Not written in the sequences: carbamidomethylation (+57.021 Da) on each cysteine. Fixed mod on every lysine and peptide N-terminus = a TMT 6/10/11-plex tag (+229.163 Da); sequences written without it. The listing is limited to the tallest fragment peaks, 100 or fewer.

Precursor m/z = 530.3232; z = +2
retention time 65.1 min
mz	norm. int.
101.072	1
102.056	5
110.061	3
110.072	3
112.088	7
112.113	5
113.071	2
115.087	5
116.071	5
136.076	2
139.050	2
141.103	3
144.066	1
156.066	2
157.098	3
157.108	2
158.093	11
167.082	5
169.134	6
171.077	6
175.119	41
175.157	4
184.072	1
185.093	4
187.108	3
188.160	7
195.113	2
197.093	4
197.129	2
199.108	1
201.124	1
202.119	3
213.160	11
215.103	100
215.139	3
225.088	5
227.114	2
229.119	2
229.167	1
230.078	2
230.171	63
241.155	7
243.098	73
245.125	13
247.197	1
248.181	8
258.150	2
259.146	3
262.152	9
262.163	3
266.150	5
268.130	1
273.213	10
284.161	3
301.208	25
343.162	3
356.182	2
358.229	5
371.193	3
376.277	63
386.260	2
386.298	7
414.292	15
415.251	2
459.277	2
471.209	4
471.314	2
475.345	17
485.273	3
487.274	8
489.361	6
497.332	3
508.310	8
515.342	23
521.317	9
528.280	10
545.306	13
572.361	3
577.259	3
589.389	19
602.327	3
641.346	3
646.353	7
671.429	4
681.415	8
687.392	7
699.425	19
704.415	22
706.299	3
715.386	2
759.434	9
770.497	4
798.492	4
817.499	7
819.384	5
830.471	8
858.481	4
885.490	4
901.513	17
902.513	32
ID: AITPSVSR, 0.99
Modified residues: only the fixed ones; Mass error: +3.0 ppm; Intensity explained: 36%; Bonds covered: 6 of 7; Measured neutral mass: 1058.632 Da
Fragment ions:
ion	m/z
y1	175.119
y2	262.152
y5	545.306
y6	646.353
y7	759.434
b1	301.208
b2	414.292
b3	515.342
b5	699.425
b6	798.492
y1-H2O	157.108
y1-NH3	158.093
y2-NH3	245.125
y5-NH3	528.280
b3-H2O	497.332
b5-H2O	681.415
a1	273.213
a2	386.298
a5	671.429
a6	770.497
precursor-H2O^2	521.317
PSV-H2O internal	266.150
PSV internal	284.161
PSVS internal	371.193
immonium R-NH3	112.088
tag ion	230.171

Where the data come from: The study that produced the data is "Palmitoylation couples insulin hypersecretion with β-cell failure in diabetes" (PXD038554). The analysed material came from Mus musculus. Proteins were digested with trypsin. The spectra were recorded on Q Exactive HF.